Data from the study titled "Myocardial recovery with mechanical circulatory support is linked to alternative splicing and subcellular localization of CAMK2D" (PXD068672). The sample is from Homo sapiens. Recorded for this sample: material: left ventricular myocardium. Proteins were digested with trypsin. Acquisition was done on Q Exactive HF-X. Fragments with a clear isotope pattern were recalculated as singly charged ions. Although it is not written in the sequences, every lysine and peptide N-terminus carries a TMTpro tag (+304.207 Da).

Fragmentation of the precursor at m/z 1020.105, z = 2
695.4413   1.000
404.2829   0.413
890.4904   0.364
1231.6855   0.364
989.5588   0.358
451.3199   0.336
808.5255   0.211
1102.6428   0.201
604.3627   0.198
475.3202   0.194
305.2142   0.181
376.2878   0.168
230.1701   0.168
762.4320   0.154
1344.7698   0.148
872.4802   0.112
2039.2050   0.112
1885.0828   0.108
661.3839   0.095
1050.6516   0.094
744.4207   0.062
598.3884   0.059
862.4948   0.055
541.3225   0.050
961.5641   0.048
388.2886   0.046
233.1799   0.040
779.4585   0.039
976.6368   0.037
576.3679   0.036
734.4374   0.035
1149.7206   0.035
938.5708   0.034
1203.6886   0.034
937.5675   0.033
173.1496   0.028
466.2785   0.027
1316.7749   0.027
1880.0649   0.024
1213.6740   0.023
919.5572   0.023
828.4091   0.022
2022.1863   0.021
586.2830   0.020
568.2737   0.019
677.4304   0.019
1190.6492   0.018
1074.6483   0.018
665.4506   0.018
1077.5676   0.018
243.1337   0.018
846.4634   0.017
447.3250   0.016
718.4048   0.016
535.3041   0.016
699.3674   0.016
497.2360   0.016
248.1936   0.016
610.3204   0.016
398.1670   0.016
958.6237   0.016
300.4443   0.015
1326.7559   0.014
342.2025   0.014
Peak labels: 451.32: y(1) +K | 598.39: y(2) +F | 695.44: y(3) +P | 808.53: y(4) +L | 937.57: y(5) +E | 1050.65: y(6) +L | 1149.72: y(7) +V | 404.28: b(1) +V | 475.32: b(2) +A | 604.36: b(3) +E | 661.38: b(4) +G | 762.43: b(5) +T | 890.49: b(6) +Q | 989.56: b(7) +V | 1102.64: b(8) +L | 1231.69: b(9) +E | 1344.77: b(10) +L | 677.43: y(3)-H2O | 919.56: y(5)-H2O | 744.42: b(5)-H2O | 872.48: b(6)-H2O | 1213.67: b(9)-H2O | 1326.76: b(10)-H2O | 376.29: a(1) | 447.33: a(2) | 576.37: a(3) | 734.44: a(5) | 862.49: a(6) | 961.56: a(7) | 1074.65: a(8) | 1203.69: a(9) | 1316.77: a(10) | 2039.21: precursor | 243.13: internal-LE | 342.20: internal-VLE | 305.21: cleaved tag | 938.57: y(5) 13C
Rank 1: VAEGTQVLELPFK (0.99)
Formula: C82[13C]14H157N17[15N]4O26; Intensity explained: 86%; Backbone bonds with an ion: 12 of 12; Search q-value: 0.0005; Protein's organism: Homo sapiens; Measured neutral mass: 2038.195 Da; Order not shown by the fragments: none